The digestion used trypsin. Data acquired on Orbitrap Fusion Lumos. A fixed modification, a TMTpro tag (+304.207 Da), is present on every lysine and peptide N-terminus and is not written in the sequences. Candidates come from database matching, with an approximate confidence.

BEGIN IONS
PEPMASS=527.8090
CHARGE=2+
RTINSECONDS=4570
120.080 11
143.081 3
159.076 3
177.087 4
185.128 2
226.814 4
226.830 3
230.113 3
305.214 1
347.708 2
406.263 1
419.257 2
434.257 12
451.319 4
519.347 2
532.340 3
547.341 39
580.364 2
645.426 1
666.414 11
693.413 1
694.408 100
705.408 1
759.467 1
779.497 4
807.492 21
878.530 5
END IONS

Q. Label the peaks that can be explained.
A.
177.087 → y2 +AS
434.257 → b1 +E
547.341 → b2 +L
694.408 → b3 +F
807.492 → b4 +I
878.530 → b5 +A
159.076 → y2-H2O
230.113 → y3-H2O
406.263 → a1
519.347 → a2
666.414 → a3
779.497 → a4
143.081 → internal AA
185.128 → internal IA
120.080 → imm F
305.214 → whole tag

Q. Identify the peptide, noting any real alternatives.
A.
- ELFIAAS - probable

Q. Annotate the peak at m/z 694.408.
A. The signal at m/z 694.408 corresponds to b3, namely the first 3 residues (ELF), charge 1+.

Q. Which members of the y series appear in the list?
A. y2.

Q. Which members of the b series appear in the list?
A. b1, b2, b3, b4 and b5.

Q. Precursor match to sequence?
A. The deviation from the calculated m/z of 527.8088 is +0.3 ppm.